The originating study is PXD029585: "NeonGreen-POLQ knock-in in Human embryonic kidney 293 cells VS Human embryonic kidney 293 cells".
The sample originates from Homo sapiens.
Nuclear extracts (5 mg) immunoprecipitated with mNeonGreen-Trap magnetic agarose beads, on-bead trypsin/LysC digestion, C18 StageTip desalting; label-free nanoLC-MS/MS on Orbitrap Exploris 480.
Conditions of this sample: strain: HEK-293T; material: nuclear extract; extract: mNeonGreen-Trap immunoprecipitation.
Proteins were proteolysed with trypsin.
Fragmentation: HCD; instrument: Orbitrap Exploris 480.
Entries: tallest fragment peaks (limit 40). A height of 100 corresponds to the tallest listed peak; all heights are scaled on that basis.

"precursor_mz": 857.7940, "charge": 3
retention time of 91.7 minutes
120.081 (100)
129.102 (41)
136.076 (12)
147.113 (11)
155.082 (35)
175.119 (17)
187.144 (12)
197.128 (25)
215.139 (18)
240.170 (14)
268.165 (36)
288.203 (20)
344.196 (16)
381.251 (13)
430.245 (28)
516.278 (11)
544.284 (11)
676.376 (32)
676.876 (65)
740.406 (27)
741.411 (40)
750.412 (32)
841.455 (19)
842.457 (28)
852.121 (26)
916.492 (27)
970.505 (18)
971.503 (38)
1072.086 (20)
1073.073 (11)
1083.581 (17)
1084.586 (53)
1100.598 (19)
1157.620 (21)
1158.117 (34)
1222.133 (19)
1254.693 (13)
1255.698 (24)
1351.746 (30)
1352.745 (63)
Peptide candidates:
  KENGPTLSTISALLDELRDTELR - very likely
PTMs: none
Molecular formula: C109H187N31O40
Mass error: +1.9 ppm
Backbone bonds with an ion: 8 of 22
Source protein: Protein Jumonji (JARID2, Q92833)
Organism: Homo sapiens
Measured neutral mass: 2570.360 Da
Matched peaks:
1158.117 y21 2+ isotope
916.492 y16 2+
852.121 parent-NH3 3+
1157.620 y21 2+
1072.086 y19 2+
288.203 y2
1100.598 y20 2+
1222.133 y22 2+
175.119 y1
344.196 a3
516.278 y8 2+
Probably co-isolated: LTFPGILETPVNPWK, 2+, precursor 856.48. Ions: y1 147.113, b2 215.139, y3 430.245, y6 740.406, y7 841.455, y8 970.505, y9 1083.581